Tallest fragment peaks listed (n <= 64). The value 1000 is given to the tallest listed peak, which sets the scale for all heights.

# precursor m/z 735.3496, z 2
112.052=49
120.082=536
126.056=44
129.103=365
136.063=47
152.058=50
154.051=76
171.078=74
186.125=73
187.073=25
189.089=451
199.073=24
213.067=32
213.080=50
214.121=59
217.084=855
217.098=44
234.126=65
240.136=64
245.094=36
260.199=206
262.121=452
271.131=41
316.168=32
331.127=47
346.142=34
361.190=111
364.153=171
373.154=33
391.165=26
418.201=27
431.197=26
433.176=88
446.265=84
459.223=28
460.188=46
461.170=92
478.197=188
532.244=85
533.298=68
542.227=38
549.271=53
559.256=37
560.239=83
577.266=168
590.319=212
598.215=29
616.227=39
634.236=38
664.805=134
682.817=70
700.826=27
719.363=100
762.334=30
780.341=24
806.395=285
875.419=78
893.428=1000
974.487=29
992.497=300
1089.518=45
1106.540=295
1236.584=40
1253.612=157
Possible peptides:
- SEFNVSSEGSGEKL [0.99]
Modifications: none | Monoisotopic mass: 1468.6682 Da | Error: +11.2 ppm | Intensity explained: 79% | Bond coverage: 10 of 13 | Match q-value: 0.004 | Protein match: U3 small nucleolar RNA-associated protein 14 homolog A (UTP14A, Q9BVJ6) | Position in protein: 72-85 | Species: Homo sapiens | Order taken from the database: S1-E2, G11-E12, K13-L14
Assignments: {"120.082": "Imm-F", "186.125": "int NV-CO", "187.073": "int EG", "189.089": "a2", "199.073": "b2-H2O", "214.121": "int NV", "217.084": "b2", "234.126": "int FN-CO", "260.199": "y2", "262.121": "int FN", "331.127": "int EGSG", "346.142": "b3-H2O", "361.190": "int FNV", "364.153": "b3", "373.154": "int EFN-H2O", "391.165": "int EFN", "446.265": "y4", "460.188": "b4-H2O", "461.170": "b4-NH3", "478.197": "b4", "533.298": "y5", "549.271": "a5", "559.256": "b5-H2O", "560.239": "b5-NH3", "577.266": "b5", "590.319": "y6", "719.363": "y7", "806.395": "y8", "875.419": "y9-H2O", "893.428": "y9", "974.487": "y10-H2O", "992.497": "y10", "1089.518": "y11-NH3", "1106.540": "y11", "1236.584": "y12-NH3", "1253.612": "y12"}

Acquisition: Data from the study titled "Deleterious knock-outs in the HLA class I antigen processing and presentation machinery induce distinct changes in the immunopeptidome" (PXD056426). Organism(s): Homo sapiens. Recorded for this sample: strain: HAP1; material: cultured cells; extract: HLA class I immunopeptides (W6/32 immunoprecipitation). Data were acquired on peptides that had not been treated with a protease. Fragment spectra were generated by HCD and measured on Q Exactive HF.